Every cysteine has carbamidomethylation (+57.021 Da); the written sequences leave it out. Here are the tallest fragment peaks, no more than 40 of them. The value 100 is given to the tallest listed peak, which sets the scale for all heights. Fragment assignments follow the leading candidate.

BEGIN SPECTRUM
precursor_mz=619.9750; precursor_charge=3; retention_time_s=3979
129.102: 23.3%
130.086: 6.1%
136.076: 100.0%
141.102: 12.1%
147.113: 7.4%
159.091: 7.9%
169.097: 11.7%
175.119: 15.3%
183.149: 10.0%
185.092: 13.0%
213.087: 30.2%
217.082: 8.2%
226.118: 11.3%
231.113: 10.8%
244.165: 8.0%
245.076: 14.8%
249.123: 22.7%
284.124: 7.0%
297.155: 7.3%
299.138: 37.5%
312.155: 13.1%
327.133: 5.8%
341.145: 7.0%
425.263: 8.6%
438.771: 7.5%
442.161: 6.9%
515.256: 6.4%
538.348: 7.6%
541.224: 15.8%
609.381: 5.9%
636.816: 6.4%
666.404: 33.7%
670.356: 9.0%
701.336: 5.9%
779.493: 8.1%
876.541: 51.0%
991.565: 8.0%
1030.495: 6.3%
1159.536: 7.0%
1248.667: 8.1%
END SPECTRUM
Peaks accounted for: imm. Y = 136.076; internal PA-CO = 141.102; internal PA = 169.097; y1 = 175.119; internal DP-CO = 185.092; internal DP = 213.087; internal ED-CO = 217.082; internal PAG = 226.118; internal ED = 245.076; internal DPA = 284.124; internal PAGA = 297.155; a2 = 299.138; b2 = 327.133; internal DPAG = 341.145; y3 = 425.263; y8^2 = 438.771; b3 = 442.161; y4 = 538.348; internal PAGAED = 541.224; y5 = 609.381; y6 = 666.404; y7 = 779.493; y8 = 876.541; y9 = 991.565; y12 = 1248.667
Leading candidate: YYDPAGAEDPLGAIHLR 0.99
Elemental formula: C84H124N22O26 | Calculated monoisotopic mass: 1856.9057 Da | Bond coverage: 11 of 16 | Protein's organism: Homo sapiens | Neutral mass: 1856.903 Da

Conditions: Derived from Homo sapiens. Experimental condition: clinical group: rheumatoid arthritis; material: CD8+ T cells; method: LC-MS/MS Q Exactive. MS/MS fragmentation: HCD.